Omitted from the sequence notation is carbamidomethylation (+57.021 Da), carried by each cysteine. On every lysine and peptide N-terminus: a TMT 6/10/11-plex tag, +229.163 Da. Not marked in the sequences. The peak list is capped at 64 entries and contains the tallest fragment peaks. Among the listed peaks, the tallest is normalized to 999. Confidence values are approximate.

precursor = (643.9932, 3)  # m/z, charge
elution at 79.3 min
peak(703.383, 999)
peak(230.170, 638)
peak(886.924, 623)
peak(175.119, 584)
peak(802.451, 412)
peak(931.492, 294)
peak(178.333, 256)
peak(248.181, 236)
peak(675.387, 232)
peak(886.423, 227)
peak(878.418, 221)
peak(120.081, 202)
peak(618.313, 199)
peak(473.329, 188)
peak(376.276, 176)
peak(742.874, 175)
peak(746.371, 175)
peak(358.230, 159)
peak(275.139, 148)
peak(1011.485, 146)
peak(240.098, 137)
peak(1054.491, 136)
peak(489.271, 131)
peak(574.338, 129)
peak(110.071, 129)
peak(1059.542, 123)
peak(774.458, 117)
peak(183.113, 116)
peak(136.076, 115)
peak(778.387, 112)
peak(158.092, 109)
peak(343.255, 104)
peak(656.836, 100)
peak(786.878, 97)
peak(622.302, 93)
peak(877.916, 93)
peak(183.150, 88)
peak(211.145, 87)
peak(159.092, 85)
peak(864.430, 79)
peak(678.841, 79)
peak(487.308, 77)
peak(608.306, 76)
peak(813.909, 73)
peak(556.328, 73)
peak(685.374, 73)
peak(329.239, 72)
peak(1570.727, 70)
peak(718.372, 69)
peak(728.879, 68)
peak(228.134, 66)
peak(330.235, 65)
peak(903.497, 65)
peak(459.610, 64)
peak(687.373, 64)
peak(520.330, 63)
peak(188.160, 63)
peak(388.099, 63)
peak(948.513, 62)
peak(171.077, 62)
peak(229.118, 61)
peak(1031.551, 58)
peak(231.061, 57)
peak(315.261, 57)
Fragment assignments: nothing assigned
Sequence: none found
Precursor neutral mass: 1928.958 Da

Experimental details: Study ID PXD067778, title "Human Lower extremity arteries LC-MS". Source organism: Homo sapiens. Recorded for this sample: material: lower extremity artery. Digestion enzyme: trypsin. The peptide ions were fragmented by HCD; the mass spectrometer was TripleTOF 5600.